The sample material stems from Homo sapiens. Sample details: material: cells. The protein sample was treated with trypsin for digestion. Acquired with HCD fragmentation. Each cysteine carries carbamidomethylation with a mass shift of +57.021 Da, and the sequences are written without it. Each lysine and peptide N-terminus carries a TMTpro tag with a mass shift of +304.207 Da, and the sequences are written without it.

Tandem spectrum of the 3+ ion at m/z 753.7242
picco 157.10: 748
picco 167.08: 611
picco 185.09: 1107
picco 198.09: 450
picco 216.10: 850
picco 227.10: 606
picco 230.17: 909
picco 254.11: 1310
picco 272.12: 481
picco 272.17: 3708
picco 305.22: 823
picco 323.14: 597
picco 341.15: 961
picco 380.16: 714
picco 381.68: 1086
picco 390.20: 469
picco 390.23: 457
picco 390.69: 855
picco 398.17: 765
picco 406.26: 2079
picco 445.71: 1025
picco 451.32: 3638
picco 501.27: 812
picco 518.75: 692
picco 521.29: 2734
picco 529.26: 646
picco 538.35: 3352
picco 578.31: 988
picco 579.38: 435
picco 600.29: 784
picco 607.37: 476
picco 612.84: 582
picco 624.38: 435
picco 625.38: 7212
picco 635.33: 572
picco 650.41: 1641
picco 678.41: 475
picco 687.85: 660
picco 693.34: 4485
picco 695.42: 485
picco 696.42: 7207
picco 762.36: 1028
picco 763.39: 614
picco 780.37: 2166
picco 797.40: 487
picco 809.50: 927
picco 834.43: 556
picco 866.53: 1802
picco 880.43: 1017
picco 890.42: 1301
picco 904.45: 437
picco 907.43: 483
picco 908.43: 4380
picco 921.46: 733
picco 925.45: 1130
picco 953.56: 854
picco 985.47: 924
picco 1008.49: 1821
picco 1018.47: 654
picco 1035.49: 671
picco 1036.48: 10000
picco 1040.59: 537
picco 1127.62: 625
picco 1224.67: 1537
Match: TNGDSQQPSSSGLASSK
Probability: 0.90
Lower-ranked matches: -
Mods: only the fixed ones
Calculated monoisotopic mass: 2258.1636 Da
Precursor mass error: -5.7 ppm
Share of listed intensity explained: 40%
Bonds covered: 11 of 16
Neutral mass: 2258.151 Da
Stretches of unproven order: N2-Q7
What each peak is: int PSS-H2O 254.11 | int PSS 272.12 | cleaved tag 305.22 | b1 406.26 | y1 451.32 | int PSSSGL 529.26 | y2 538.35 | y3-H2O 607.37 | y10++ 612.84 | y3 625.38 | y4-H2O 678.41 | y4 696.42 | b5-NH3 762.36 | y5 809.50 | y6 866.53 | b6-NH3 890.42 | y7 953.56 | b7-NH3 1018.47 | y8 1040.59 | y9 1127.62 | y10 1224.67